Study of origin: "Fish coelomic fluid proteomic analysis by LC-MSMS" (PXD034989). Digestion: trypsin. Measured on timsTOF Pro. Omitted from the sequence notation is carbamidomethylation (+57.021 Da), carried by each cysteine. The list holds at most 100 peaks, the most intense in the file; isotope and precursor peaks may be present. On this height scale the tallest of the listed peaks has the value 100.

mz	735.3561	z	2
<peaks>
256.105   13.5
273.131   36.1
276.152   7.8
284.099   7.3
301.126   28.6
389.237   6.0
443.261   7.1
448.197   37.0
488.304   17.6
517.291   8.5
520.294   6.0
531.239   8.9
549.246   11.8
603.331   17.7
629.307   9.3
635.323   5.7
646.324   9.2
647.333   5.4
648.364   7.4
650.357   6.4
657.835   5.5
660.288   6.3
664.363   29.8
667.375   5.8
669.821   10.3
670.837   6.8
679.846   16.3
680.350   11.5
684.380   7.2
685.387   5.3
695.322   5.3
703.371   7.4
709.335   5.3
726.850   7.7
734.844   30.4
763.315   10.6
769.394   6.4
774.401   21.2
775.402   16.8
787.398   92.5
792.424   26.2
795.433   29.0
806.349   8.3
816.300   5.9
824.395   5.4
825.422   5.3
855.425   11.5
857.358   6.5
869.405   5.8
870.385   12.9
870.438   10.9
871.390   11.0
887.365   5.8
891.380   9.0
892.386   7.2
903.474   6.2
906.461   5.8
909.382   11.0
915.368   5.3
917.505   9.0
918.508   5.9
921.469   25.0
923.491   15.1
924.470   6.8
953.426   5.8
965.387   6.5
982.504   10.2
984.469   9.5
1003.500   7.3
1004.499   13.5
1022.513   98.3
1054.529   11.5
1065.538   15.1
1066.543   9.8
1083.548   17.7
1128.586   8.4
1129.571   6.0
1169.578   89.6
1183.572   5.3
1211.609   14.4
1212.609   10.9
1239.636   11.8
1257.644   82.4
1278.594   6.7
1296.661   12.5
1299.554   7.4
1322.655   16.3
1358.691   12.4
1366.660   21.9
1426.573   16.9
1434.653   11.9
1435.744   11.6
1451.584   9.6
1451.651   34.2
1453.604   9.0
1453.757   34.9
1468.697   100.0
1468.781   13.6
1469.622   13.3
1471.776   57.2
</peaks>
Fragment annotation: 273.131 is a2 | 284.099 is b2-NH3 | 301.126 is b2 | 448.197 is b3 | 517.291 is y4 | 531.239 is b4-H2O | 549.246 is b4 | 660.288 is b5-H2O | 664.363 is y5 | 669.821 is y10-NH3^2+ | 726.850 is prec-NH3^2+ | 774.401 is y6-H2O | 775.402 is y6-H2O iso1 | 792.424 is y6 | 806.349 is b6 | 921.469 is y7 | 953.426 is b7 | 1004.499 is y8-H2O | 1022.513 is y8 | 1169.578 is y9
Top hit: NWFTEQFEQIK (prob. 99%)
Modified residues: none; Molecular formula: C69H96N16O20; Monoisotopic mass: 1468.6987 Da; Explained intensity: 30%; Cleavages seen: 6 of 10; Neutral mass: 1468.698 Da